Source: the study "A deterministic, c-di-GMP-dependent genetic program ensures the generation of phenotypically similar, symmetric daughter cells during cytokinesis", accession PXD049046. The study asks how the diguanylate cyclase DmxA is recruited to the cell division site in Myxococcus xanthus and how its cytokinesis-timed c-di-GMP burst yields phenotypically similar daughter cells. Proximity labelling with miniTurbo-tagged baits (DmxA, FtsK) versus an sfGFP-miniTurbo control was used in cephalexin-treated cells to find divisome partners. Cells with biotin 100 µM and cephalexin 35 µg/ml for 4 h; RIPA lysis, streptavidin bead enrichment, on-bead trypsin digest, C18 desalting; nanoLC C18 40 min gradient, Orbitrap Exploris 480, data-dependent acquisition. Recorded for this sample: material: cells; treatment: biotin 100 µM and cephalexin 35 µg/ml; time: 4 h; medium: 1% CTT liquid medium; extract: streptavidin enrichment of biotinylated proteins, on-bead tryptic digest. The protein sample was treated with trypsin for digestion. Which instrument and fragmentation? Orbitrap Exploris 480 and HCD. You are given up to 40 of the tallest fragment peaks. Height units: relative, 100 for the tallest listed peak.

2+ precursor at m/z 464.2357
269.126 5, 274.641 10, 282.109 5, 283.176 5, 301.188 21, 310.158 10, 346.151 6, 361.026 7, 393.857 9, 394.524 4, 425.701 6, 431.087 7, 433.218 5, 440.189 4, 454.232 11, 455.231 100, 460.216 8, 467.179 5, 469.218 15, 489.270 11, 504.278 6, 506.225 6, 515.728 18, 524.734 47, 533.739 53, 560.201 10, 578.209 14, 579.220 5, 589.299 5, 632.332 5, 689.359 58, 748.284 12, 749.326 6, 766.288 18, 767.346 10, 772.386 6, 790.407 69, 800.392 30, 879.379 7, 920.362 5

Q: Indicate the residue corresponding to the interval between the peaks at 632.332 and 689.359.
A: The peaks are 57.027 apart, matching glycine (G) with residue mass 57.021.

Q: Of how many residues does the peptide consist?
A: Length: 8 residues.

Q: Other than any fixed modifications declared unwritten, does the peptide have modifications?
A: Negative.

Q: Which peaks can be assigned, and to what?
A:
m/z 504.28: y4
m/z 632.33: y5
m/z 689.36: y6
m/z 790.41: y7
m/z 772.39: y7-H2O
m/z 455.23: parent-H2O++

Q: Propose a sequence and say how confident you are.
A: HTGQSIER
Estimated probability: 99%

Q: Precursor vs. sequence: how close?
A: From the calculated m/z, 464.2358, an error of -0.2 ppm follows.

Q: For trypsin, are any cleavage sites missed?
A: It has none.

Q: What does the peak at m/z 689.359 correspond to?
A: What appears at m/z 689.359 is y6, namely the last 6 residues (GQSIER), charge 1+.

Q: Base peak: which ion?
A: Peak at m/z 455.231, assigned parent-H2O++: the whole peptide after loss of water.